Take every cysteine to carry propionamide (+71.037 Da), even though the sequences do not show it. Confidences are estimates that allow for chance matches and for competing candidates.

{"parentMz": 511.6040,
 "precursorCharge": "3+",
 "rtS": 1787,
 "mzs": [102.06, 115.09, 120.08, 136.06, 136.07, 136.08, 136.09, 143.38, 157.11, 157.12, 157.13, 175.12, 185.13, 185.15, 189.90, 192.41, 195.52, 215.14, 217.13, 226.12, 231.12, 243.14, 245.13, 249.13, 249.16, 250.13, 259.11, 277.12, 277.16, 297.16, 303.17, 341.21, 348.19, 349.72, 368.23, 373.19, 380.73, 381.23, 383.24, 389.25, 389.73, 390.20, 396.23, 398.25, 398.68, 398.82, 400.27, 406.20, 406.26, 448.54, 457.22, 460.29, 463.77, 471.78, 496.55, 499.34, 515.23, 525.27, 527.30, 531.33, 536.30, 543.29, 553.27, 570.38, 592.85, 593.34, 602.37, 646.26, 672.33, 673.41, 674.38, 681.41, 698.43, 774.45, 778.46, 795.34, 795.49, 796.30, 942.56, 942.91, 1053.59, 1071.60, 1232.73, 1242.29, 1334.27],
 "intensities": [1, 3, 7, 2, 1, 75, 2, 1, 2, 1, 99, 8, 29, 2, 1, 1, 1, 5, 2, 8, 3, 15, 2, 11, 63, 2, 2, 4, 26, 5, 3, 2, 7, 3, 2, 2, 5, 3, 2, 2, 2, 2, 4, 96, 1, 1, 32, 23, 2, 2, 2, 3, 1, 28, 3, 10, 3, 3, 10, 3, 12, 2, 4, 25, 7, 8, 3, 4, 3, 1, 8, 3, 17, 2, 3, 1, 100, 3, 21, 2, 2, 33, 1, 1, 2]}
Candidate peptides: {"RDENMLTAAAALTR": "90%"}
Elemental formula: C62H109N21O22S | Monoisotopic mass: 1531.7777 Da | Mass error: +8.1 ppm | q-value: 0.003 | Measured neutral mass: 1531.790 Da | Order not shown by the fragments: R1-N4, L12-T13
Assigned peaks: 175.12 (y1+), 646.26 (b5+), 531.33 (y5+), 460.29 (y4+), 602.37 (y6+), 515.23 (b4+), 157.11 (y1-H2O+), 774.45 (y8+), 457.22 (b8-H2O++), 389.25 (y3+), 673.41 (y7+), 102.06 (immonium E)
Another precursor seems to contribute: AIYIEFPQAVPKR (3+), giving 185.13 (b2+), 348.19 (b3+), 400.27 (y3+), 499.34 (y4+), 570.38 (y5+), 698.43 (y6+), 795.49 (y7+), 942.56 (y8+), 1071.60 (y9+)

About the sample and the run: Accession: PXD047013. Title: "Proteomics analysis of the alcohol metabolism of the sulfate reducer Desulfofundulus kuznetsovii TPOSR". Organism(s): Desulfofundulus sp. TPOSR. Conditions of this sample: strain: TPOSR (DSM 110707); genome: GCF_011393055.1; material: cells; treatment: lactate (20 mM) as electron donor; time: mid-exponential phase. Peptides were generated by digestion with trypsin. The instrument in this experiment was Orbitrap Exploris 480; ions were fragmented by HCD.